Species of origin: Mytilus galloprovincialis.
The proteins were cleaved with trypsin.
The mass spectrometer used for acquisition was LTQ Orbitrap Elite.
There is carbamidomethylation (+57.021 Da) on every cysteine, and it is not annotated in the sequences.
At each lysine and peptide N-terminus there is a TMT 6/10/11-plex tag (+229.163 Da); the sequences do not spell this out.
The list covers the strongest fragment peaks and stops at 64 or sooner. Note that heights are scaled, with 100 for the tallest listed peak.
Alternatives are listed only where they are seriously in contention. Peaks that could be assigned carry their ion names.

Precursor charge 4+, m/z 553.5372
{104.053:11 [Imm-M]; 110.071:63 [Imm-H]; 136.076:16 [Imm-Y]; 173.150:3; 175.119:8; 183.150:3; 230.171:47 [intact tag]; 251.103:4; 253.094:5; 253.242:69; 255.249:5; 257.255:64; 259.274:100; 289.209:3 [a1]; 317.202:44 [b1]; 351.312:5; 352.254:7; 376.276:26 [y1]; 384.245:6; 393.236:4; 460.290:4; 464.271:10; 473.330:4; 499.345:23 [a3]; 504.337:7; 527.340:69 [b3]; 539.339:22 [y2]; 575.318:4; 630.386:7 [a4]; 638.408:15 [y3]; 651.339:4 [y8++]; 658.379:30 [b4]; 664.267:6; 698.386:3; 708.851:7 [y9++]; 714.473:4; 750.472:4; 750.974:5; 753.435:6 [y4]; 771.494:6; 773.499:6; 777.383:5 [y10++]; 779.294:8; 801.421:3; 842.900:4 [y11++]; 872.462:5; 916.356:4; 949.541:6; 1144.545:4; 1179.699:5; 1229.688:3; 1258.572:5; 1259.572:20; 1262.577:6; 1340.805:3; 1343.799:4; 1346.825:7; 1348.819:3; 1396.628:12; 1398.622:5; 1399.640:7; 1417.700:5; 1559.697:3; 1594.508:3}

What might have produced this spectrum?
SPLMHDYNRDDVYK
ID confidence: very strong
Lower-ranked matches: none